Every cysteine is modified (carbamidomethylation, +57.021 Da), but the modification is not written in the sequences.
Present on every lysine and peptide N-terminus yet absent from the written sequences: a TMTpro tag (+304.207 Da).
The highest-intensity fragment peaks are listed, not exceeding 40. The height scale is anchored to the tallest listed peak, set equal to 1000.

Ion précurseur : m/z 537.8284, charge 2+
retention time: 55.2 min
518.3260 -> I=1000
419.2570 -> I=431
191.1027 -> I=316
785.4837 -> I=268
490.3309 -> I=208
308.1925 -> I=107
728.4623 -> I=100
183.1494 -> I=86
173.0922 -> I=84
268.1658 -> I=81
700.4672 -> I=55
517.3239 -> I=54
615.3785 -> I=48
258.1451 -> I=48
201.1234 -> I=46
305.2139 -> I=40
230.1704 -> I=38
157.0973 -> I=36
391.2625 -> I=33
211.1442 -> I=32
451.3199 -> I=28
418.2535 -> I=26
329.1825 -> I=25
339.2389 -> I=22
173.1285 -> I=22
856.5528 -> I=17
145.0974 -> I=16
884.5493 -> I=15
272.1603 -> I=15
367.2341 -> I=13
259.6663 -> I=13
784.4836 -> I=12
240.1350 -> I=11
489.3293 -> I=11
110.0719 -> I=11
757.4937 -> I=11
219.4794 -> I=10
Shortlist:
* NVPIGVTA | 99%
Modified residues: only the fixed ones
Formula: C42[13C]7H84N10[15N]2O14
Calculated monoisotopic mass: 1073.6405 Da
Precursor mass error: +1.6 ppm
Observed mass: 1073.642 Da
Residues the ladder does not order: T7-A8
Peak identities:
157.0973: int. GV
173.0922: y2-H2O
173.1285: int. VT-CO
183.1494: int. PI-CO
191.1027: y2
201.1234: int. VT
211.1442: int. PI
240.1350: int. GVT-H2O
258.1451: int. GVT
268.1658: int. PIG
272.1603: y3-H2O
305.2139: whole tag
329.1825: y4-H2O
367.2341: int. VPIG
391.2625: a1
419.2570: b1
490.3309: a2
518.3260: b2
615.3785: b3
700.4672: a4
728.4623: b4
757.4937: a5
785.4837: b5
856.5528: a6
884.5493: b6

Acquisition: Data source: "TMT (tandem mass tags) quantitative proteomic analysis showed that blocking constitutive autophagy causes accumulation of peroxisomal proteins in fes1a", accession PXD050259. Taxon: Arabidopsis thaliana. Conditions of this sample: material: seedlings; medium: MS solid medium. Peptides were produced with trypsin as the protease. Spectra from Q Exactive HF, fragmentation method HCD.